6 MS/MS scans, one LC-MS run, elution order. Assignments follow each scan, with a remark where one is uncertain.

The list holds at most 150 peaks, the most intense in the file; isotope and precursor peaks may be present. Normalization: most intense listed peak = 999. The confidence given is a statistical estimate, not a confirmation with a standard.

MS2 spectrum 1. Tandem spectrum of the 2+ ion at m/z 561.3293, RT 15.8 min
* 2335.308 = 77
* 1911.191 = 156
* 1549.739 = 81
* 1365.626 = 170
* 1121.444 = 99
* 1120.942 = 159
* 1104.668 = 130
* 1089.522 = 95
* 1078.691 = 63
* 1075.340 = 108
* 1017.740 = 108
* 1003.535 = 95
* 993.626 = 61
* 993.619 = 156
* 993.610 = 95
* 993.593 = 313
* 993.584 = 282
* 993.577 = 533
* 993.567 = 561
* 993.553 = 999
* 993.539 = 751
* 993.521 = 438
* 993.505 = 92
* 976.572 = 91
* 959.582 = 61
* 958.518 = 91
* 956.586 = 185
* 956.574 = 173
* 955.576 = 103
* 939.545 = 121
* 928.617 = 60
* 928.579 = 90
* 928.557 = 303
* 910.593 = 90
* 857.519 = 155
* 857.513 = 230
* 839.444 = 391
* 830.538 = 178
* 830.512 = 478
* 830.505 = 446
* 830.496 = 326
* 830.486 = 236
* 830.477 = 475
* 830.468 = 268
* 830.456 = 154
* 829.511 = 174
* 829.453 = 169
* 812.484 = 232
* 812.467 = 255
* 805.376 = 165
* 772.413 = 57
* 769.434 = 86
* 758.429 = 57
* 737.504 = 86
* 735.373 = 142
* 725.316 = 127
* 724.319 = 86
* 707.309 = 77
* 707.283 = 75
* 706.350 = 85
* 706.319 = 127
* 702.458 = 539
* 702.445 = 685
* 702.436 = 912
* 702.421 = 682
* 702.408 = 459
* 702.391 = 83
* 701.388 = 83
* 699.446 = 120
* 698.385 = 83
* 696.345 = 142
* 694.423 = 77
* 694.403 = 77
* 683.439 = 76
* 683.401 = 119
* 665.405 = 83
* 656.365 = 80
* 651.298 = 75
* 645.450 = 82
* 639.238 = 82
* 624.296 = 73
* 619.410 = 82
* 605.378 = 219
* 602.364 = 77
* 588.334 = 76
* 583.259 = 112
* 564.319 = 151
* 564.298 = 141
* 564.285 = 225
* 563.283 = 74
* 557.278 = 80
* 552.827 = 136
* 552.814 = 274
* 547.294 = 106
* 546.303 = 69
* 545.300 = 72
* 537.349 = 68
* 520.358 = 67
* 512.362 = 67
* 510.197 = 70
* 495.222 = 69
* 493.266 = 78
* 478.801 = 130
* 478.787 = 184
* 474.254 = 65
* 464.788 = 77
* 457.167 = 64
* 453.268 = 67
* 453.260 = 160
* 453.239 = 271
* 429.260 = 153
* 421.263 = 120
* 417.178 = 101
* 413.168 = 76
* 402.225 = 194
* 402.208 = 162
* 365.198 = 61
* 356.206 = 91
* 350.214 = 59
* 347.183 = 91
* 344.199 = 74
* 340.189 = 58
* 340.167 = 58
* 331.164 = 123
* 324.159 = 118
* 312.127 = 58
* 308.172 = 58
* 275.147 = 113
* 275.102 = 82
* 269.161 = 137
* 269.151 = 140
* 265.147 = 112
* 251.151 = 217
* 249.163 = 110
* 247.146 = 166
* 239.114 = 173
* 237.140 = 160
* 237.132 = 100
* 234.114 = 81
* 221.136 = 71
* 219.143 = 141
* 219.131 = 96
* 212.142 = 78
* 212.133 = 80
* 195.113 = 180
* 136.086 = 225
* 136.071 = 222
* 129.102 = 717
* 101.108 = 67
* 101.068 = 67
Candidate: KYQPRIAVF - 0.95
Fragment assignments: 101.068 = immonium Q, 101.108 = a1, 247.146 = y2-18, 265.147 = y2, 275.147 = b2-17, 402.208 = b3-18, 429.260 = b7(2+), 478.787 = b8(2+), 552.814 = p-17(2+), 588.334 = y5-17, 605.378 = y5, 656.365 = b5-17, 702.436 = y6, 769.434 = b6-17, 829.511 = a7, 830.486 = y7, 857.513 = b7, 928.579 = a8, 939.545 = b8-17, 956.574 = b8, 993.553 = y8

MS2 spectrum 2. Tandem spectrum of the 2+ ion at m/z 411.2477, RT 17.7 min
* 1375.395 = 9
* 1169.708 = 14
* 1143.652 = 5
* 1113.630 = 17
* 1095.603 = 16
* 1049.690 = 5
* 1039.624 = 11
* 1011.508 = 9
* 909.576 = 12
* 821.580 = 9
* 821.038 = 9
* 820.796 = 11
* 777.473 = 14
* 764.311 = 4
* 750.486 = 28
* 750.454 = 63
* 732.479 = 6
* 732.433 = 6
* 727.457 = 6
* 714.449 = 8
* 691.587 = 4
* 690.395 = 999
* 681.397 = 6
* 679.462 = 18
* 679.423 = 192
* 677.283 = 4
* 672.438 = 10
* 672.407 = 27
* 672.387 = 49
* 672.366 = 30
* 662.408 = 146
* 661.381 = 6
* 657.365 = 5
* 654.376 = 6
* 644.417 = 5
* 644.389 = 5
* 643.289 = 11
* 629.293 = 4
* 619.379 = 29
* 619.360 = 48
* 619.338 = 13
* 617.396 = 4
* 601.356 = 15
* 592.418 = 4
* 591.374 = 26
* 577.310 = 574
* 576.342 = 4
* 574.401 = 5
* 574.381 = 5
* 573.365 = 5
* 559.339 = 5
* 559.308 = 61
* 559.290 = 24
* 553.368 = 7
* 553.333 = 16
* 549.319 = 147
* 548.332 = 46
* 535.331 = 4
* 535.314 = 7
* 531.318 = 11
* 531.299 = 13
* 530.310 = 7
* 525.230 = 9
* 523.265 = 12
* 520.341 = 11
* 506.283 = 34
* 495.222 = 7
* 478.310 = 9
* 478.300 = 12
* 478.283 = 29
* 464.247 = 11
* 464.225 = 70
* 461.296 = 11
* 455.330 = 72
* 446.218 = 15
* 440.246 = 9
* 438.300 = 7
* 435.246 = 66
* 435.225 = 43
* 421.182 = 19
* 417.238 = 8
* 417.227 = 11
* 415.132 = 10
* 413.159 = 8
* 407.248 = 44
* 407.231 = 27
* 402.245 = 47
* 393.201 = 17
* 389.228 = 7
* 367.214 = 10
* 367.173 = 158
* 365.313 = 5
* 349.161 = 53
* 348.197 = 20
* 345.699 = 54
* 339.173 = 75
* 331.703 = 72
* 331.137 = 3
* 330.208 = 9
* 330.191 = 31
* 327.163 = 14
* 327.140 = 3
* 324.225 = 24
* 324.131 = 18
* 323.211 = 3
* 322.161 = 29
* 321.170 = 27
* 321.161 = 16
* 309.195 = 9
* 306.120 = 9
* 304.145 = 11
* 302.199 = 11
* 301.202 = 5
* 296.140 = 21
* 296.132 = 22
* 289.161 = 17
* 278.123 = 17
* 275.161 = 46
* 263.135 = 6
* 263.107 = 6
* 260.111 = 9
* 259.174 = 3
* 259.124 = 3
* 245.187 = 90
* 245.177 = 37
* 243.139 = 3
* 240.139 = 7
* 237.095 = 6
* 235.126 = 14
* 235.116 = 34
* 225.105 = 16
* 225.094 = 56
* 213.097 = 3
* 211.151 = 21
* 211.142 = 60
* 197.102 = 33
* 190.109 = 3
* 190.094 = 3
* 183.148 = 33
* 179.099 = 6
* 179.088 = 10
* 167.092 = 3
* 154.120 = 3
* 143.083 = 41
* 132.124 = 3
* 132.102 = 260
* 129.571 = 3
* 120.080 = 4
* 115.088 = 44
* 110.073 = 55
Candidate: AASHPLLL - 0.90
Fragment assignments: 110.073 = immonium H, 115.088 = a2, 132.102 = y1, 143.083 = b2, 183.148 = internal-PL-28, 211.142 = internal-PL, 235.116 = internal-HP, 245.187 = y2, 278.123 = internal-ASH-18, 289.161 = b6(2+), 296.140 = internal-ASH, 324.225 = internal-PLL, 339.173 = a4, 345.699 = b7(2+), 349.161 = b4-18, 367.173 = b4, 402.245 = p-18(2+), 446.218 = b5-18, 455.330 = y4, 461.296 = internal-HPLL, 464.225 = b5, 549.319 = a6, 559.290 = b6-18, 577.310 = b6, 662.408 = a7, 672.387 = b7-18, 679.423 = y6, 690.395 = b7, 732.433 = y7-18, 750.454 = y7

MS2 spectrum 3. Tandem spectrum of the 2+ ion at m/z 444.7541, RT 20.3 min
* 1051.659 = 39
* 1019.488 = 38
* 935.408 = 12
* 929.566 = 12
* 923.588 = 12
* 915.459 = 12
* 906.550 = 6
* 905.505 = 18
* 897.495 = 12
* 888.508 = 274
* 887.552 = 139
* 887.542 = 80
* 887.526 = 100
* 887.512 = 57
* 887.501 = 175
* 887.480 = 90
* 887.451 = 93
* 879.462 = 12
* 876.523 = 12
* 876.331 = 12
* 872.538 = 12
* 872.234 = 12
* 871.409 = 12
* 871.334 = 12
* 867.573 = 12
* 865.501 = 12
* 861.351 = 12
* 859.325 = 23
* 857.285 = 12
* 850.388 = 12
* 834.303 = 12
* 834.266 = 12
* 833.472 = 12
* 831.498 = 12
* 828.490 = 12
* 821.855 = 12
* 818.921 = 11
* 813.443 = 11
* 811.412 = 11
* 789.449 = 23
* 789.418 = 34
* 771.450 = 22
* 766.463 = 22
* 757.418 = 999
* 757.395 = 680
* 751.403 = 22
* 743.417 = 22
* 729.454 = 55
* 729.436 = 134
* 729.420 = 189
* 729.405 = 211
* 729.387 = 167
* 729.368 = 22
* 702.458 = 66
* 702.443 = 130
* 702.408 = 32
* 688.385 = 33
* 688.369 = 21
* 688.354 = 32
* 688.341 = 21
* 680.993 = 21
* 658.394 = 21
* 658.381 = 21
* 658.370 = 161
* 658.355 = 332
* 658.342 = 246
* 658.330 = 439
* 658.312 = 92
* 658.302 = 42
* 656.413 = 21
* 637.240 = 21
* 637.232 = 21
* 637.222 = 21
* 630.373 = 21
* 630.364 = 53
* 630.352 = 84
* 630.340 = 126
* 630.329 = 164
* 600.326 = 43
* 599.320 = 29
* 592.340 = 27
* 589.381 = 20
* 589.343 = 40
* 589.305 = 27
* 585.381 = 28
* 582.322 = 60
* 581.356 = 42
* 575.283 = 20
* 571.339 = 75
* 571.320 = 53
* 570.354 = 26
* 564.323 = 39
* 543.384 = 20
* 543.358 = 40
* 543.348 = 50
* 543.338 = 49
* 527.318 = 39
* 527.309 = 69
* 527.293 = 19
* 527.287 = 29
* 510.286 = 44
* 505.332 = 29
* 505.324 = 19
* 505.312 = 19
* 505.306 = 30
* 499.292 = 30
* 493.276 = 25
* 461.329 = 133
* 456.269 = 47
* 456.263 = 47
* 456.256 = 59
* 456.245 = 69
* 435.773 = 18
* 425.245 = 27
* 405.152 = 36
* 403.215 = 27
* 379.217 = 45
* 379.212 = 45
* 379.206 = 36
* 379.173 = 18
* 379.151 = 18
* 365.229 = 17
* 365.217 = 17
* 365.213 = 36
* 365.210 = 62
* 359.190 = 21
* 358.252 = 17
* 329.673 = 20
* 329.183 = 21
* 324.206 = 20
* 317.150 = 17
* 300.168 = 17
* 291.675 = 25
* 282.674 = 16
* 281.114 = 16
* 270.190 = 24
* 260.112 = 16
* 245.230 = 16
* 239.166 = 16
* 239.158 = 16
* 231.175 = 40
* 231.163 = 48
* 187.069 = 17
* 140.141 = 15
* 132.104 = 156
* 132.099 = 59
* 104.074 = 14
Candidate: GELRAMVL - 0.90
Fragment assignments: 132.104 = y1, 187.069 = b2, 231.175 = y2, 329.673 = b6(2+), 359.190 = internal-RAM, 379.206 = b7(2+), 456.256 = b4, 499.292 = a5, 510.286 = b5-17, 527.293 = b5, 589.343 = y5, 630.340 = a6, 658.330 = b6, 702.443 = y6, 729.405 = a7, 757.395 = b7, 813.443 = y7-18, 831.498 = y7, 888.508 = p

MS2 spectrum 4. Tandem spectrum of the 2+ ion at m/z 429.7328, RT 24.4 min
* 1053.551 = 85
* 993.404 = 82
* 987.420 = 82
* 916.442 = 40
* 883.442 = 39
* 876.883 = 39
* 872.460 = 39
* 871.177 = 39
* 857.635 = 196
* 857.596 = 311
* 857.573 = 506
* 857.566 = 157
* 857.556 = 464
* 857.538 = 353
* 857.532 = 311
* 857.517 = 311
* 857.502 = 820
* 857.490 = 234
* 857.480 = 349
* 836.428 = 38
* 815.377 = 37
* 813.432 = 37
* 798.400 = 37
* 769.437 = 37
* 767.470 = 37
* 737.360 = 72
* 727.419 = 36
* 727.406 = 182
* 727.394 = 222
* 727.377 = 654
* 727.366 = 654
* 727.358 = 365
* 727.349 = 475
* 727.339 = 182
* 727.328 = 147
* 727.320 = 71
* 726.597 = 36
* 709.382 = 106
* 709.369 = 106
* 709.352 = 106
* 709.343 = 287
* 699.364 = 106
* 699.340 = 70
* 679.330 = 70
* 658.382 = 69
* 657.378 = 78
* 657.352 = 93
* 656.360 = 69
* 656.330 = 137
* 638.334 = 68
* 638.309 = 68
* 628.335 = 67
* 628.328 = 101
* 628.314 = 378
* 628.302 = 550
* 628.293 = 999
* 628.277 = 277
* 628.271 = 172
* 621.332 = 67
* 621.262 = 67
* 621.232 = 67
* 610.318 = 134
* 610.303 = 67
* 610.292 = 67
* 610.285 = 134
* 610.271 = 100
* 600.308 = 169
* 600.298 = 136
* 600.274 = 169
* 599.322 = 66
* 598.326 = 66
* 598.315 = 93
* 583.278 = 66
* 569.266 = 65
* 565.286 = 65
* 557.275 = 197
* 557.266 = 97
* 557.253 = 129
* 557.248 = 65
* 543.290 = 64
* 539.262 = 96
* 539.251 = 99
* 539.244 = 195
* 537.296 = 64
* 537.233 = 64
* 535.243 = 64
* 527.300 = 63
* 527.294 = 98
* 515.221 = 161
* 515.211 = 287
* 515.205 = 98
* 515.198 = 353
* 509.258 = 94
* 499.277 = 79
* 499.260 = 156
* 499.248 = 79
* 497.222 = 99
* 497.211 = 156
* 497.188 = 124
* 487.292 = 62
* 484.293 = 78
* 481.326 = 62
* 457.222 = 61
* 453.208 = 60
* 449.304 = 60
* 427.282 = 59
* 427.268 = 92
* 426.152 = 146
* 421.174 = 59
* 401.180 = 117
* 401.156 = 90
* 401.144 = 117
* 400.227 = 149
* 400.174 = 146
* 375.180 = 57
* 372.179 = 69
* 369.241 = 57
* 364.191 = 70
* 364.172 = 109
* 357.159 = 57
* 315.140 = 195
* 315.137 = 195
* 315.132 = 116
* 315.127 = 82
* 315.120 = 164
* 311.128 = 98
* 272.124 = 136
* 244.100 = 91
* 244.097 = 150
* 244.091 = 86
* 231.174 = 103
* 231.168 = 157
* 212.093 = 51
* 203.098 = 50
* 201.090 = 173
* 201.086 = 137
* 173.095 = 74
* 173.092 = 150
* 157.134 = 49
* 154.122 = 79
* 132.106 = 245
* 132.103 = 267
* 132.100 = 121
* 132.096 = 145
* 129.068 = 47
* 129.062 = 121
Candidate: AEAGADLVL - 0.85
Fragment assignments: 132.103 = y1, 173.092 = a2, 201.086 = b2, 231.168 = y2, 272.124 = b3, 311.128 = b4-18, 400.174 = b5, 497.188 = b6-18, 515.211 = b6, 600.298 = a7, 610.285 = b7-18, 628.293 = b7, 699.364 = a8, 709.352 = b8-18, 727.366 = b8

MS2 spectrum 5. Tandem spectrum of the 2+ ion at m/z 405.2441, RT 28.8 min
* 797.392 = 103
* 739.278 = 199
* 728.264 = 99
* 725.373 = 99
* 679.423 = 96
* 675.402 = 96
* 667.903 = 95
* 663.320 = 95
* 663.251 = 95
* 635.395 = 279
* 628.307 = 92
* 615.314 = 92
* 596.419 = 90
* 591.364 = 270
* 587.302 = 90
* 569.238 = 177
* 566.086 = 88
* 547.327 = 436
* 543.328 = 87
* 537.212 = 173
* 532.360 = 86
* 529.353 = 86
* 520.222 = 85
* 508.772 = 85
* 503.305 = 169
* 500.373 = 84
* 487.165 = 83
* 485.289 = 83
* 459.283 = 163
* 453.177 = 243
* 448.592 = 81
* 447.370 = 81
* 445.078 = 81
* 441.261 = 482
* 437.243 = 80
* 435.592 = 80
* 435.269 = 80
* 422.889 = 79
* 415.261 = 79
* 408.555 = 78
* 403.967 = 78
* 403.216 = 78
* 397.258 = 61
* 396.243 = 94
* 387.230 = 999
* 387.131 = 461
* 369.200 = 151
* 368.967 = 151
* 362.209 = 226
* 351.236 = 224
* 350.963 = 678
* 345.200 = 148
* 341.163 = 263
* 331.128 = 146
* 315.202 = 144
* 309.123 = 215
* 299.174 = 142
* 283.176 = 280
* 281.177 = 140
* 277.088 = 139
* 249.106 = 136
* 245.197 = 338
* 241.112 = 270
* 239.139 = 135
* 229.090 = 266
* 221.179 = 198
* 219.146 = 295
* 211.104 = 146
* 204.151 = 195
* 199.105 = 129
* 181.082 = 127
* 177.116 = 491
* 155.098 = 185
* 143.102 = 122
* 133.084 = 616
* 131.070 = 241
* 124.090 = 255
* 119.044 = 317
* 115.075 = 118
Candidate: unassigned

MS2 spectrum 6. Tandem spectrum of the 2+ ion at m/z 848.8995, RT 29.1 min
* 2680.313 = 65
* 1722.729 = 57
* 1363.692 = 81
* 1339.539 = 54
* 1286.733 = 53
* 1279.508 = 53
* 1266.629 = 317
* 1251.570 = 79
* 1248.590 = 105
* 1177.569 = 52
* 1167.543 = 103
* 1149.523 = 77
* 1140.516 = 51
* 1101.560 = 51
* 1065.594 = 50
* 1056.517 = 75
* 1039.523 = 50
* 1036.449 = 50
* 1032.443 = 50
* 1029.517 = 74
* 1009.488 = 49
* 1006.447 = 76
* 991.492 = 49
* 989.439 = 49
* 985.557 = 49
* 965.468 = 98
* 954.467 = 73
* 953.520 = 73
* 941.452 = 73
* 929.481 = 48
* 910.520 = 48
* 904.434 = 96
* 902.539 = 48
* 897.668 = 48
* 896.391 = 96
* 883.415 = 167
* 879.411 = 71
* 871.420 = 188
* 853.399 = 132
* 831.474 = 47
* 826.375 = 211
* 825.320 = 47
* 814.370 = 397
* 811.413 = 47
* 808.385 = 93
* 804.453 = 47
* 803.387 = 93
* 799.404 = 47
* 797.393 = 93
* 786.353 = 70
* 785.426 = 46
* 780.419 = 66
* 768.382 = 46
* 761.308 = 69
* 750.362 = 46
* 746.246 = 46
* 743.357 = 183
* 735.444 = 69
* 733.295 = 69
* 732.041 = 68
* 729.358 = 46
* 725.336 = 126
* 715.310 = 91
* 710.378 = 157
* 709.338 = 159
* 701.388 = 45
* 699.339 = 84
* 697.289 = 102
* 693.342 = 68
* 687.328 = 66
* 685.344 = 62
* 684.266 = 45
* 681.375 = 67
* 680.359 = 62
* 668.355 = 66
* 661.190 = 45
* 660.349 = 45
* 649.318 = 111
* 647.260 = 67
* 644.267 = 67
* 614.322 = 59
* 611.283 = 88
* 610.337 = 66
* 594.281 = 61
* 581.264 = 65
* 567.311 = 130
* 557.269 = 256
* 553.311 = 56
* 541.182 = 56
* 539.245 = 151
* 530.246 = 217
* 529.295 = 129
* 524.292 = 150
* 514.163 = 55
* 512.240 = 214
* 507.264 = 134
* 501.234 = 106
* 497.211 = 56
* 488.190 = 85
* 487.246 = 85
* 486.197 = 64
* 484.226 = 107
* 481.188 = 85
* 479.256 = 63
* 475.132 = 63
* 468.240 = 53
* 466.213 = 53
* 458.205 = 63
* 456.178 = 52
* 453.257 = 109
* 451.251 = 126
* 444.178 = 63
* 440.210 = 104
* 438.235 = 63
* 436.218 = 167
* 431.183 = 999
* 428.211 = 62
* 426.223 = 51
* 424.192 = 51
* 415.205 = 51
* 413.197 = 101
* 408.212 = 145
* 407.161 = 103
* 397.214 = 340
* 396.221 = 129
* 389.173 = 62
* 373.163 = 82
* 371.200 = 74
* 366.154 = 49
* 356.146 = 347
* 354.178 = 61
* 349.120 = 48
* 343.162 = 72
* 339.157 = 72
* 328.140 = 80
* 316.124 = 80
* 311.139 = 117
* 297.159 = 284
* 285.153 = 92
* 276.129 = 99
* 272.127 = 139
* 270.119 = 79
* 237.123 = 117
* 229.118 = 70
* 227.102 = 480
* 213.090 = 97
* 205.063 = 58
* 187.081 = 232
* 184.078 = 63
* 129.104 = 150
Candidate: not identified

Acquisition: Sample source (organism): Homo sapiens. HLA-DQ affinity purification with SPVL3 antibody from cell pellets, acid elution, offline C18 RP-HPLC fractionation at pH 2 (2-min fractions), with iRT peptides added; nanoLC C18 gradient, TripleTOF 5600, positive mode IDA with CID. Experimental condition: run type: fraction series; strain: IHW09075; material: HLA-homozygous B lymphoblastoid cells; medium: RPMI with 15% fetal bovine serum and sodium pyruvate; extract: HLA-DQ-bound peptides (SPVL3 antibody affinity eluate); fraction: RP-HPLC fraction 21. Measurement was carried out with no protease digestion. Spectrometer: TripleTOF 5600.